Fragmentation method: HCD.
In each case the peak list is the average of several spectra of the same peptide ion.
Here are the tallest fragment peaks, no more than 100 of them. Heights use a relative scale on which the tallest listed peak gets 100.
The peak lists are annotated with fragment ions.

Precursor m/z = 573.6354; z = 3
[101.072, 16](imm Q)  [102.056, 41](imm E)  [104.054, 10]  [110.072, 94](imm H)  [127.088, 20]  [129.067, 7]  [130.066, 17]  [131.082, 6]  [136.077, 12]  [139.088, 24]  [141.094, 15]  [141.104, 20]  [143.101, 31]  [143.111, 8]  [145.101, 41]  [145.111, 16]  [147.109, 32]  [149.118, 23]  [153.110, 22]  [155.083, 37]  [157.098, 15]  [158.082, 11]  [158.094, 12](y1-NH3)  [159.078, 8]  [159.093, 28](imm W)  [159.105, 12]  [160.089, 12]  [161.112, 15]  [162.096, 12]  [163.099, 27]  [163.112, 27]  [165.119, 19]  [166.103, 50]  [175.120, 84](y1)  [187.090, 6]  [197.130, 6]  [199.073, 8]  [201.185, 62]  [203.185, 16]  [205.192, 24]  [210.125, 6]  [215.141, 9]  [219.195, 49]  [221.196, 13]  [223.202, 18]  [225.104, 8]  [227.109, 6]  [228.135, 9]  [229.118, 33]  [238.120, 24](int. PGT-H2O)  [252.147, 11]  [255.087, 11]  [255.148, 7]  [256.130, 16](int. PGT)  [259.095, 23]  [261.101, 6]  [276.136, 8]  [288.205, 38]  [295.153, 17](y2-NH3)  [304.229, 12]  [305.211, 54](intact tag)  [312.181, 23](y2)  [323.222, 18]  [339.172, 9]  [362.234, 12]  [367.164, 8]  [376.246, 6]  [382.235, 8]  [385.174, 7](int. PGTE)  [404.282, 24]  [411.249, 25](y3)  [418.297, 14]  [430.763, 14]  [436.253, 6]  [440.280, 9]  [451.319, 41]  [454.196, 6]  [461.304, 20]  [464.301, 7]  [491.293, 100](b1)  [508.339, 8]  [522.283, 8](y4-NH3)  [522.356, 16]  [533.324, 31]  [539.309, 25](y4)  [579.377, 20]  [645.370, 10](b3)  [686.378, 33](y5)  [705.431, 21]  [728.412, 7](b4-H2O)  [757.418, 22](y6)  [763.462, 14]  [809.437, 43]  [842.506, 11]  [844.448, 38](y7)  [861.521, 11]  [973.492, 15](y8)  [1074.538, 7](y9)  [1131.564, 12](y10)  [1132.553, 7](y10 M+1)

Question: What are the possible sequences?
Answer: [iTRAQ8plex]-WPGTESAFQVHR - 99%

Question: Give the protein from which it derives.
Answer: Uncharacterized N-acetyltransferase YhbS (yhbS, P63417), residues 134 to 145.

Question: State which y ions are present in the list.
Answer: y1, y2, y3, y4, y5, y6, y7, y8, y9 and y10.

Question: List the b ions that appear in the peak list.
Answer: b1 and b3.

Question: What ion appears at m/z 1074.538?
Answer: Identity of m/z 1074.538: y9 - the last 9 residues (TESAFQVHR), charge 1+.